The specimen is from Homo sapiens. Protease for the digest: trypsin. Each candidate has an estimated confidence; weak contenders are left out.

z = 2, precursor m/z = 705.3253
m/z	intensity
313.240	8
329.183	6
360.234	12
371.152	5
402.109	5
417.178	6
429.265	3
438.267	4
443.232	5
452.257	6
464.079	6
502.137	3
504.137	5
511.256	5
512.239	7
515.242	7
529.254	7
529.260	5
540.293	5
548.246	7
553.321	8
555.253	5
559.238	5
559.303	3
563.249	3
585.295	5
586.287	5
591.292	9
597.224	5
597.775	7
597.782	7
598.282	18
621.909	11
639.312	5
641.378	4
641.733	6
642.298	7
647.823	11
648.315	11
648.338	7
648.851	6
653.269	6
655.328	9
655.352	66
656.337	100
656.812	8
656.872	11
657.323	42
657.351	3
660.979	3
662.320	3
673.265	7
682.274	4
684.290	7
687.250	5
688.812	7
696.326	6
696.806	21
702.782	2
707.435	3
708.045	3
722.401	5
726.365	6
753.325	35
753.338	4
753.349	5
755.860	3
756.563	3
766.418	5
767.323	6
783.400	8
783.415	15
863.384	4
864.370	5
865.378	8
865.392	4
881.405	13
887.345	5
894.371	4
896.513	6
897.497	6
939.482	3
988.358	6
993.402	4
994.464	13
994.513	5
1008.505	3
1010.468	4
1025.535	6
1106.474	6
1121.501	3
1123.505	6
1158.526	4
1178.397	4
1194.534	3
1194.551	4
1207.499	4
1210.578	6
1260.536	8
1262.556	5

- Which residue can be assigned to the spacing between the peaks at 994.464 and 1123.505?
  The observed gap, 129.041, agrees with the residue mass of glutamate (E), 129.043.

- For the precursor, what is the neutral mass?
  The calculation (m/z − 1.00728) × 2 returns 1408.636 Da.

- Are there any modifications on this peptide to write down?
  Yes, this peptide has phosphorylation on S9.

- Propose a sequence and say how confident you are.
  NTAELQPES(ph)GKR - very strong, 99%

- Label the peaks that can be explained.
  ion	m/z
y3	360.23
y4-H3PO4	429.27
b5-H2O	511.26
b5-NH3	512.24
b5	529.26
y10++	597.78
b6-H2O	639.31
y11++	648.32
y6-H3PO4	655.35
p-H3PO4++	656.34
b6	657.32
p-H2O++	696.33
p-NH3++	696.81
y6	753.33
y7-H3PO4	783.42
y7-H2O	863.38
y7-NH3	864.37
b8-H2O	865.39
y8-H3PO4	896.51
y8	994.46
y9-H3PO4	1025.54
y9-NH3	1106.47
y9	1123.51
y10	1194.55

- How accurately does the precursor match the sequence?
  Theoretical m/z = 705.3247, thus error = +0.9 ppm.

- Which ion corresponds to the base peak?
  That's p-H3PO4++ at m/z 656.337, in other words the whole peptide after loss of phosphoric acid.

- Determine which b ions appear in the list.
  b5 and b6.